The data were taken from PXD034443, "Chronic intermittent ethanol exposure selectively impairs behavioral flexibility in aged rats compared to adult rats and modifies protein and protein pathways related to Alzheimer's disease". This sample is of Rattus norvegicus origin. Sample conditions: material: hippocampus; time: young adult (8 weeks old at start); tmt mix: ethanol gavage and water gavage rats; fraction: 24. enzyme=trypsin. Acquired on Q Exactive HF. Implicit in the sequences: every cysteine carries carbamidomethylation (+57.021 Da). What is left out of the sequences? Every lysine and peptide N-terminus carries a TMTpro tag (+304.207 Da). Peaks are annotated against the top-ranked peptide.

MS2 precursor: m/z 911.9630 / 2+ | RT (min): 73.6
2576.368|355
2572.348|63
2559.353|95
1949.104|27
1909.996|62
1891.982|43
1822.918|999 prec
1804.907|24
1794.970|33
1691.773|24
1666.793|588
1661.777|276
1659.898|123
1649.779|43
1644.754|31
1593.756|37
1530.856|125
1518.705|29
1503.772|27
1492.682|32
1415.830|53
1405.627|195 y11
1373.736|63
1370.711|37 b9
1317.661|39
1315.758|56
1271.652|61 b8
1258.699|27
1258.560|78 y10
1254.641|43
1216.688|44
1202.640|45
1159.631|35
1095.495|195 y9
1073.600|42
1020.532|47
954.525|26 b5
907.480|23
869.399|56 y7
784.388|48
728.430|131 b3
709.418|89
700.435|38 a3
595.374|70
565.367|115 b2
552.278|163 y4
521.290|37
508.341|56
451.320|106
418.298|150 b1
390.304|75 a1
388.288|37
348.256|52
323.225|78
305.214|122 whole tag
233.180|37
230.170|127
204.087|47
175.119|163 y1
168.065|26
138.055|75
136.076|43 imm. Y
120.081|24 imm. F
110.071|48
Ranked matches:
1. IFYPETTDVYDR (0.99)
Theoretical neutral mass: 1821.9110 Da | Error: +0.3 ppm | Matched intensity: 43% | Backbone bonds with an ion: 7 of 11 | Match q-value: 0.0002 | Precursor neutral mass: 1821.911 Da | Residues the ladder does not order: P4-E5, T6-D8, Y10-D11